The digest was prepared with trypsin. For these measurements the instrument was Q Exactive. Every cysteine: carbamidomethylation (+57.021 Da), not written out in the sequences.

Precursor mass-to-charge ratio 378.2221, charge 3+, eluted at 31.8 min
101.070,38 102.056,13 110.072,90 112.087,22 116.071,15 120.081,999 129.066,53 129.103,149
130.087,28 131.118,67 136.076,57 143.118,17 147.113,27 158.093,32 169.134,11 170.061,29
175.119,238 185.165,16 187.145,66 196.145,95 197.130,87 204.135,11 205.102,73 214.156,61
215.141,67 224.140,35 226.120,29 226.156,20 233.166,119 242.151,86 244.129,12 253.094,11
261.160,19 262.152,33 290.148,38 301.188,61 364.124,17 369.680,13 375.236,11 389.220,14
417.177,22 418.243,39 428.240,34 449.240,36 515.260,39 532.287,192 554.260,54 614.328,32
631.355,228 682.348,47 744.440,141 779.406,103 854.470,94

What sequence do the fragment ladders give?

Precursor neutral mass is 1131.644 Da (m/z 378.2221, charge state 3+).

From the C-terminus, the y series, with water plus one proton (19.018) as its origin:
y1 175.119: +156.101 = R
y2 290.148: +115.029 = D
y3 418.243: +128.095 = K
y4 532.287: +114.044 = N
y5 631.355: +99.068 = V
y6 744.440: +113.085 = L/I
How far from the last y ion to MH+? 388.21 = a gap of unknown composition

b ladder from the N-terminus, baseline proton = 1.007:
b2 261.160: +260.153 = a gap that fits F + L/I (order open)
b3 389.220: +128.060 = Q

What the steps support is [260.153]QLVNKDR; they leave the rest open. Mass does not tell L from I, so L stands for either.

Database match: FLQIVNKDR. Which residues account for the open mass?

260.153: FL, 260.152 by calculation
Total: 1131.640 Da calculated, 1131.644 Da from the precursor.

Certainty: 99%
Peak assignments:
- imm Q, 101.070
- imm R-17, 112.087
- imm F, 120.081
- y1-17, 158.093
- y1, 175.119
- int. LQ-28, 214.156
- a2, 233.166
- int. LQ, 242.151
- int. KD, 244.129
- b2, 261.160
- y2, 290.148
- b3, 389.220
- y3, 418.243
- y7-17^2, 428.240
- y4-17, 515.260
- y4, 532.287
- y5-17, 614.328
- y5, 631.355
- y6, 744.440